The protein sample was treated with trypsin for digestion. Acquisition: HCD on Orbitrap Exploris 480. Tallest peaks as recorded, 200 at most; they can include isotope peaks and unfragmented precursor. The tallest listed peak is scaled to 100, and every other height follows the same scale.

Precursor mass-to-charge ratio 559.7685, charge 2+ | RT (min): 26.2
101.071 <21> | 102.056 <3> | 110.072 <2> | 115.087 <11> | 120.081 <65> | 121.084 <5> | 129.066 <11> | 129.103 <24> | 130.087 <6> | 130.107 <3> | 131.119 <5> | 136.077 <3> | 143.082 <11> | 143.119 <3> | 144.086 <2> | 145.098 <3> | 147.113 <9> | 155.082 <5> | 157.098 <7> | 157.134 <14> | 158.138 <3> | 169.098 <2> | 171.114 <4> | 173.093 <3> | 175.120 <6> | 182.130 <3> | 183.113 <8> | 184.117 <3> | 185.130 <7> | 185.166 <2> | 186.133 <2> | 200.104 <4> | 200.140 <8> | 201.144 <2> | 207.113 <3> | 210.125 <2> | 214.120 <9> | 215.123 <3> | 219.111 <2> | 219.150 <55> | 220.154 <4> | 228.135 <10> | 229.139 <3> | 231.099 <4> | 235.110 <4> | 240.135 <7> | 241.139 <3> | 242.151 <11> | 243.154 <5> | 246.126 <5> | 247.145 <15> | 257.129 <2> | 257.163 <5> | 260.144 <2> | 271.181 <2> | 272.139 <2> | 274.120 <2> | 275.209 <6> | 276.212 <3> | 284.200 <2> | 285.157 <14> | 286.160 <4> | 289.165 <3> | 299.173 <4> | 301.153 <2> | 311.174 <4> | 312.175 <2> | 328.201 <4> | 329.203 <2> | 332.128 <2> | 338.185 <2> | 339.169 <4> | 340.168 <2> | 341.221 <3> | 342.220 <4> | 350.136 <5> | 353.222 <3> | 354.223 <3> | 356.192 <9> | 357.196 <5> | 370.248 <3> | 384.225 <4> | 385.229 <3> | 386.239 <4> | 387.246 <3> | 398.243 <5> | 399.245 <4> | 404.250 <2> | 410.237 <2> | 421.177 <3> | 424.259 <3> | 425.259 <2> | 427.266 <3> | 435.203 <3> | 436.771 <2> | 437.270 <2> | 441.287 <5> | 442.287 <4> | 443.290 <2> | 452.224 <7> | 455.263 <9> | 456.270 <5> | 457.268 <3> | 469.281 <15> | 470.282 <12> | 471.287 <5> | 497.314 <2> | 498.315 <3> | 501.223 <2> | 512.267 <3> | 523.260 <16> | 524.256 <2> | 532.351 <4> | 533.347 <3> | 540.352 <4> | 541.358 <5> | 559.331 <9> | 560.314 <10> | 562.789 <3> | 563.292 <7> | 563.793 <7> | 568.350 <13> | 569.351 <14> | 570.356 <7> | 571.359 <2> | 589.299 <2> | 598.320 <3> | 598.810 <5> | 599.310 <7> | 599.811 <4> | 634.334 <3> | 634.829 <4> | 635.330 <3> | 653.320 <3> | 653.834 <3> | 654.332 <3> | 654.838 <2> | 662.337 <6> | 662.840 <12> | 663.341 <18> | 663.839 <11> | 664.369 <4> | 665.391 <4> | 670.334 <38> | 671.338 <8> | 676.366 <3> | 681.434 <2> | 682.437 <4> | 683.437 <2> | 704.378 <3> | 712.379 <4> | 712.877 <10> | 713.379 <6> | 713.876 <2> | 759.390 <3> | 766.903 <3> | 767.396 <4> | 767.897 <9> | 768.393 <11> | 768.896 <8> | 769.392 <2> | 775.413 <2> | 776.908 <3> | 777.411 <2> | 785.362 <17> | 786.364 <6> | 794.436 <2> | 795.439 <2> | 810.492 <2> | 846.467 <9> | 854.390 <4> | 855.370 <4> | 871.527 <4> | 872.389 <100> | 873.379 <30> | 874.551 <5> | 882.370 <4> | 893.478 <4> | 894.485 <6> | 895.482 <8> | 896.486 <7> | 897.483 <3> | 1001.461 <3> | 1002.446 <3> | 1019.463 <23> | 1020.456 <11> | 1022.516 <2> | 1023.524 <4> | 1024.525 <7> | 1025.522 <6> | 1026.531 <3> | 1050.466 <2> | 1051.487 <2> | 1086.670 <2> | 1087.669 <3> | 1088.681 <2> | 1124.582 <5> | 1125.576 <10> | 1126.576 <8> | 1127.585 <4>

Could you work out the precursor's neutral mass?
1117.522 Da, obtained as 2 × (m/z − 1.00728).

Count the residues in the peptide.
9 amino acid residues.

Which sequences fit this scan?
VFSDFAYNR
Match probability: 99%
Runners-up: none

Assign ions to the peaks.
120.081 [immonium F], 121.084 [immonium F isotope], 136.077 [immonium Y], 175.120 [y_1], 219.150 [a_2], 220.154 [a_2 isotope], 247.145 [b_2], 272.139 [y_2-NH3], 289.165 [y_2], 332.128 [int(FSD-H2O)], 350.136 [int(FSD)], 435.203 [y_3-NH3], 452.224 [y_3], 523.260 [y_4], 670.334 [y_5], 671.338 [y_5 isotope], 785.362 [y_6], 786.364 [y_6 isotope], 854.390 [y_7-H2O], 855.370 [y_7-NH3], 872.389 [y_7], 1001.461 [y_8-H2O], 1019.463 [y_8]
Looks chimeric with: LAGGVAVIQVGAATETEMKEKK, charge 4, m/z 558.31; its peaks: 147.113 [y_1], 185.130 [b_2], 242.151 [b_3], 275.209 [y_2], 299.173 [b_4], 398.243 [b_5], 404.250 [y_3], 469.281 [b_6], 532.351 [y_4], 568.350 [b_7], 681.434 [b_8], 893.478 [y_7]